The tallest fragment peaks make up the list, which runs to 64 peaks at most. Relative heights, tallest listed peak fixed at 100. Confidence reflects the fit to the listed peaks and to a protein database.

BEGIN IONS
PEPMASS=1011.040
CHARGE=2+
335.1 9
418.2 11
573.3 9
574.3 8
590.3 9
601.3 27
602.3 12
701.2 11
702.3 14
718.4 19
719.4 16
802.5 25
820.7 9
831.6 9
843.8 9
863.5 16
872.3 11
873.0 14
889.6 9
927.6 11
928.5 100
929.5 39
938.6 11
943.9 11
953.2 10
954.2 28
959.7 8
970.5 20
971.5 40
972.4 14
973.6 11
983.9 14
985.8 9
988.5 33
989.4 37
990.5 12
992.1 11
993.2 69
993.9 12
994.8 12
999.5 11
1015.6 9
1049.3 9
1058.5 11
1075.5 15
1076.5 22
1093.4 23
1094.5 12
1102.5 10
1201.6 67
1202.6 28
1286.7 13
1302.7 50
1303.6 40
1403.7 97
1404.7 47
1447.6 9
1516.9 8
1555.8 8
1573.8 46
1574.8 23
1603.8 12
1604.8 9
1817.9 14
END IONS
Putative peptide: NYGLGLTTWSPLGSGVLTGK
Confidence: confident
PTMs: none | Elemental formula: C92H145N23O28 | Calculated mass: 2020.0629 Da | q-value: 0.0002 | Measured neutral mass: 2020.065 Da | Residues the ladder does not order: Y2-G3, G5-L6, P11-L12, G13-S14, G15-V16, L17-T18, G19-K20
Peak identities: 418.2 = y4, 574.3 = y6, 718.4 = y8, 928.5 = y10, 1015.6 = y11, 1201.6 = y12, 1302.7 = y13, 1403.7 = y14, 1573.8 = y16, 954.2 = y19++, 335.1 = b3, 1093.4 = b10, 1447.6 = b14, 1603.8 = b16, 1817.9 = b18, 1555.8 = y16-H2O, 863.5 = y18-H2O++, 601.3 = b6-NH3, 702.3 = b7-NH3, 988.5 = b9-H2O, 989.4 = b9-NH3, 1075.5 = b10-H2O, 1076.5 = b10-NH3, 1286.7 = b12-NH3, 590.3 = a6, 602.3 = b6-NH3 M+1, 929.5 = y10 M+1, 990.5 = b9-NH3 M+1, 1094.5 = b10 M+1, 1202.6 = y12 M+1, 1404.7 = y14 M+1, 1574.8 = y16 M+1, 1604.8 = b16 M+1

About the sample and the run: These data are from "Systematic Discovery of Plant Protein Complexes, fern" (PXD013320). The sample is from Ceratopteris richardii. Recorded for this sample: run type: fraction series; material: frond extract; extract: native extract, size exclusion chromatography. Proteins were subjected to digestion with trypsin. Tandem mass spectra were obtained on Orbitrap Fusion. The fragment scans are low resolution (about ±0.5 m/z).